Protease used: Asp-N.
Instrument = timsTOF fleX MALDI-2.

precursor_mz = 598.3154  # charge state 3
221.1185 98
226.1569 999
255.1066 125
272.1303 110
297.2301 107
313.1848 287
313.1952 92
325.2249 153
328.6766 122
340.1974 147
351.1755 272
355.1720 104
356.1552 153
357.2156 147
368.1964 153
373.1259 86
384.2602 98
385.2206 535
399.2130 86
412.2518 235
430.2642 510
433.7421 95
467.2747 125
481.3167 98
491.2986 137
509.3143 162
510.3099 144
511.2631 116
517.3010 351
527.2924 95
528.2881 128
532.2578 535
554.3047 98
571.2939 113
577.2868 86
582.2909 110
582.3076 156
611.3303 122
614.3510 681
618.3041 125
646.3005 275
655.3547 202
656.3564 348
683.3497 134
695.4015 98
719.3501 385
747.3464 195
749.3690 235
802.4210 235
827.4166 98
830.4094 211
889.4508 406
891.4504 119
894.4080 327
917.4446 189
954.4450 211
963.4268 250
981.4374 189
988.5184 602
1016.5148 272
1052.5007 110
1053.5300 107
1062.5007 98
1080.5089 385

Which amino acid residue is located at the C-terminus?
Serine (S)

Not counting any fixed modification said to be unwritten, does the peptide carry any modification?
Yes. Present: oxidation on M4.

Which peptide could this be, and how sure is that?
1. DRIM(ox)NTFSVVPSPKVS 99%

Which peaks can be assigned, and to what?
614.3510  y(6)+
385.2206  b(3)+
532.2578  b(4)+
430.2642  y(4)+
719.3501  a(6)+
1080.5089  b(9)+
517.3010  y(5)+
894.4080  b(7)+
313.1848  internal SPK
646.3005  b(5)+
1016.5148  b(9)-CH4SO+
963.4268  b(8)-H2O+
412.2518  y(4)-H2O+
747.3464  b(6)+
917.4446  b(8)-CH4SO+
981.4374  b(8)+
325.2249  internal PKV
368.1964  b(3)-NH3+
357.2156  y(7)++
683.3497  b(6)-CH4SO+
255.1066  b(2)-NH3+
618.3041  a(5)+
272.1303  b(2)+
695.4015  y(7)-H2O+
1062.5007  b(9)-H2O+

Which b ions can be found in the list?
b2, b3, b4, b5, b6, b7, b8 and b9.